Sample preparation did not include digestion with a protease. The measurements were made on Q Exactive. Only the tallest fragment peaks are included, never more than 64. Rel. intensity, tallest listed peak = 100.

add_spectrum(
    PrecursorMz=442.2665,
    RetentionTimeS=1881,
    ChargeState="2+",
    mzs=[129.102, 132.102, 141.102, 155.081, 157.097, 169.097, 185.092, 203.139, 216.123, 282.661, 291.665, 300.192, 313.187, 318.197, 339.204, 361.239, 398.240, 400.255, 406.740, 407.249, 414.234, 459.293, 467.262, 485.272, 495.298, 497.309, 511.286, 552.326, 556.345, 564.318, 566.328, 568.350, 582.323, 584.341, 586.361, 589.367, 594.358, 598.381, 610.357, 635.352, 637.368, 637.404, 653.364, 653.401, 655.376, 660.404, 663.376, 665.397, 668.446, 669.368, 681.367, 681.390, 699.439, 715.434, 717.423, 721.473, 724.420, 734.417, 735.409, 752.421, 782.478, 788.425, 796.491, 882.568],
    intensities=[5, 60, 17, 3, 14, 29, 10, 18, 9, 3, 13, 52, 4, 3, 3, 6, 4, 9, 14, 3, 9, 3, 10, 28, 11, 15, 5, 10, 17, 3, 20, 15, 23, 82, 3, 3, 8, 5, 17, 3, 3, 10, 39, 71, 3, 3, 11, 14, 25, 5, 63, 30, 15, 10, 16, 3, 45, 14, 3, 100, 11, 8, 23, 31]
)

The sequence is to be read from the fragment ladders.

Neutral precursor mass: 882.518 Da, from m/z 442.2665 at charge 2+.

For the y series, read from the C-terminus and start from water plus a proton (19.018):
y1 132.102: +113.084 = L/I
y2 203.139: +71.037 = A
y3 300.192: +97.053 = P
y? 699.439: +399.247 = an unread stretch
y? 796.491: +97.052 = P
Difference between MH+ and the last y ion: 87.03 = S

The b series is read from the N-terminus and starts from a proton (1.007):
b2 185.092: +184.085 = a gap that fits P + S (order open)
b4 414.234: +229.142 = a gap that fits K + T (order open)
b5 485.272: +71.038 = A
b6 584.341: +99.069 = V
b7 681.390: +97.049 = P
Delta (MH+ - H2O - last b): 184.13 = a gap that fits A + L/I (order open)

What the steps support is SP<229.142>AVPAL; they leave the rest open. Mass does not tell L from I, so L stands for either.

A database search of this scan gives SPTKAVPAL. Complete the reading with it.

TK weighs 229.143, for the gap of 229.142.
The peptide's calculated mass is 882.517 Da.

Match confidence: firm
Labelled peaks: y1+ = 132.10; y2+ = 203.14; y3+ = 300.19; y7+ = 699.44; y8+ = 796.49; b2+ = 185.09; b4+ = 414.23; b5+ = 485.27; b6+ = 584.34; b7+ = 681.39; b5-H2O+ = 467.26; b6-H2O+ = 566.33; b7-H2O+ = 663.38; b8-H2O+ = 734.42; b8-NH3+ = 735.41; a2+ = 157.10; a6+ = 556.35; a7+ = 653.40; internal PA-CO = 141.10; internal PA = 169.10; internal AVPA = 339.20; internal PTKA = 398.24; internal TKAV = 400.26; internal PTKAV = 497.31; internal PTKAVP = 594.36